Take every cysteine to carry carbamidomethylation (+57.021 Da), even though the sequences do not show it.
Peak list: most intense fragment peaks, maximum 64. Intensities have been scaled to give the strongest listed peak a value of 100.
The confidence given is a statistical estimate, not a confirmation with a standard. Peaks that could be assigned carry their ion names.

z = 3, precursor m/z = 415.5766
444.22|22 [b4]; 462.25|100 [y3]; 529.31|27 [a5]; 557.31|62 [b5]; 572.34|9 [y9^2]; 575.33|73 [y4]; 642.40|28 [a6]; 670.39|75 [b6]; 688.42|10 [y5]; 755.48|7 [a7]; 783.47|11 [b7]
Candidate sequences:
#1 TGREILLWTR (almost certain)
Modified residues: none
Calculated monoisotopic mass: 1243.7037 Da
Error: +3.4 ppm
Explained intensity: 100%
Cleavages seen: 5 of 9
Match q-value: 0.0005
Observed mass: 1243.708 Da

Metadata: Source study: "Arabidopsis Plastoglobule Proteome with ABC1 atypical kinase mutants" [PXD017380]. Taxonomy: Arabidopsis thaliana. Conditions of this sample: strain: Col-0; time: 2.5 weeks growth; medium: soil, 16 hour photoperiod. Protease for the digest: trypsin. Measurements were performed with Q Exactive as the instrument.